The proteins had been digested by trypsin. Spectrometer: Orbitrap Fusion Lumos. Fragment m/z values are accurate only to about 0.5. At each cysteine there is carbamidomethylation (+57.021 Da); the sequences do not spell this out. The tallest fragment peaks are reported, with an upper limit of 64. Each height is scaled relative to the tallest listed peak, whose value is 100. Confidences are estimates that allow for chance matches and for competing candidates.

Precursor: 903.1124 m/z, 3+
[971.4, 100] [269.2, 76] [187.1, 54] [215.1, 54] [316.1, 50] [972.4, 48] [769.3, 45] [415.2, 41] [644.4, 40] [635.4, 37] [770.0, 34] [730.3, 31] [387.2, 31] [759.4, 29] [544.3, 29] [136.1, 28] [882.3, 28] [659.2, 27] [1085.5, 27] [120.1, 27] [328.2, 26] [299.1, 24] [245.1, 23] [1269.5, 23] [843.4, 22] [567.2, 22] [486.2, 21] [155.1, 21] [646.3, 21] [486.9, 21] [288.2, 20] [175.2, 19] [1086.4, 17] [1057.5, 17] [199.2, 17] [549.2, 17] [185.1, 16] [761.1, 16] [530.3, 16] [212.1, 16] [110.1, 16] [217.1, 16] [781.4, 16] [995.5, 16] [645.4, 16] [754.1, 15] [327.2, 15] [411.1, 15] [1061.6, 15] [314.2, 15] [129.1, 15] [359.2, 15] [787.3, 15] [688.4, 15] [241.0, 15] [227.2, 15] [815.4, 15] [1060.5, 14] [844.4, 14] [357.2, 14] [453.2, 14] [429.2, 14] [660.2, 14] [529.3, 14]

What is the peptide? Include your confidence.
1. DVLPFAVEDAIPGNPSNPDDQEVIR	0.99

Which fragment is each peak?
120.1 (immonium F), 175.2 (y1), 187.1 (a2), 215.1 (b2), 288.2 (y2), 328.2 (b3), 387.2 (y3), 486.2 (y8²⁺), 544.3 (a5), 635.4 (y11²⁺), 644.4 (y5), 645.4 (y5 M+1), 759.4 (y6), 769.3 (y14²⁺), 843.4 (a8), 971.4 (y8), 972.4 (y8 M+1), 1057.5 (b10), 1085.5 (y9), 1086.4 (y9 M+1), 1269.5 (y11)

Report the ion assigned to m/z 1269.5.
m/z 1269.5 represents y11, namely the last 11 residues (PSNPDDQEVIR), charge 1+.

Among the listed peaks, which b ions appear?
b2, b3 and b10.